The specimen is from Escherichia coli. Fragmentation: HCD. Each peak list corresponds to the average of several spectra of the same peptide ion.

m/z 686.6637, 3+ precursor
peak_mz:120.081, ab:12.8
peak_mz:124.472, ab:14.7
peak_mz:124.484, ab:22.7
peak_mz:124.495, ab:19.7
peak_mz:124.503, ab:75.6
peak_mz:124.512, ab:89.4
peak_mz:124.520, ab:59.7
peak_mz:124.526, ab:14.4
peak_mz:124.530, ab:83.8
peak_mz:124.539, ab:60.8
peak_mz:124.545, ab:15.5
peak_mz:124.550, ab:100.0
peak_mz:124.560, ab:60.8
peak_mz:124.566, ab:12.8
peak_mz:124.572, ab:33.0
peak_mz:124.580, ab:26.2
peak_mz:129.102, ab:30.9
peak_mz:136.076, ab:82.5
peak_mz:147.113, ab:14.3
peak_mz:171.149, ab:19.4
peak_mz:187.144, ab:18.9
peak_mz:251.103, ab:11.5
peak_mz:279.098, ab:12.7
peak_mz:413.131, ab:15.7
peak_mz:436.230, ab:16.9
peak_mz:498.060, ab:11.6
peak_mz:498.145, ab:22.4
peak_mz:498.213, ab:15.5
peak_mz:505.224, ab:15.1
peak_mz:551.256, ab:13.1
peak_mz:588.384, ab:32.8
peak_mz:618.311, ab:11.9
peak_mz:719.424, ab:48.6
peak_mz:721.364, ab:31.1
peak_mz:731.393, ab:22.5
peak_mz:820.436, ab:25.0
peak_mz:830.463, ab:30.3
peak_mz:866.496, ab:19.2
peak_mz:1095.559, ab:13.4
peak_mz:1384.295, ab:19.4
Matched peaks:
147.11 y1+
588.38 y5+
719.42 y6+
866.50 y7+
1095.56 y9+
129.10 y1-H2O+
120.08 immonium F
136.08 immonium Y
Likeliest peptide: VTIY(ph)KYDDNFMSVVRK [35%]; VT(ph)IYKYDDNFMSVVRK [35%]; VTIYKY(ph)DDNFMSVVRK [20%]
These differ only in where the modification sits.
From protein: D-galactose/methyl-galactoside binding periplasmic protein MglB (mglB, P0AEE5)
Protein positions: 30-45
Taxon: Escherichia coli